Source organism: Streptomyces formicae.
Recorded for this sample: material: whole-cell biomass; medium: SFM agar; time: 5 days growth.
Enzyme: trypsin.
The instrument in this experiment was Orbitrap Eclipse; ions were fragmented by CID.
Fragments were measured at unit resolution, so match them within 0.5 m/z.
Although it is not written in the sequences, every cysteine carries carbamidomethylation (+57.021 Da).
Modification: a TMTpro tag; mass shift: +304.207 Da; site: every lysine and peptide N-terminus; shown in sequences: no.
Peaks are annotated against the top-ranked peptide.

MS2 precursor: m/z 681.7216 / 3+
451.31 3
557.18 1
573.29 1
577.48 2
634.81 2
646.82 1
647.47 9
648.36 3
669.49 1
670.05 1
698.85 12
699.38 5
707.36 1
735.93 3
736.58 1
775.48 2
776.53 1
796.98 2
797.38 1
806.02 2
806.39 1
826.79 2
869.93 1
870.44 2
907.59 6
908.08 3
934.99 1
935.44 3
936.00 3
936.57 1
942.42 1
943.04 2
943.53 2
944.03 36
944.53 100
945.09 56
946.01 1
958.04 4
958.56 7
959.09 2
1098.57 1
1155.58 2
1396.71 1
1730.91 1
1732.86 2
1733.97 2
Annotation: 698.85 [b12^2], 647.47 [y3], 451.31 [y1], 775.48 [b6], 1155.58 [y8], 1396.71 [b12], 1098.57 [y7], 776.53 [b6 isotope]
Suggested sequence: SGGAVVLGGWGEPVK with a sodium ion in place of a proton (+21.982 Da); the site is not settled
Confidence: 0.40
Precursor neutral mass: 2042.143 Da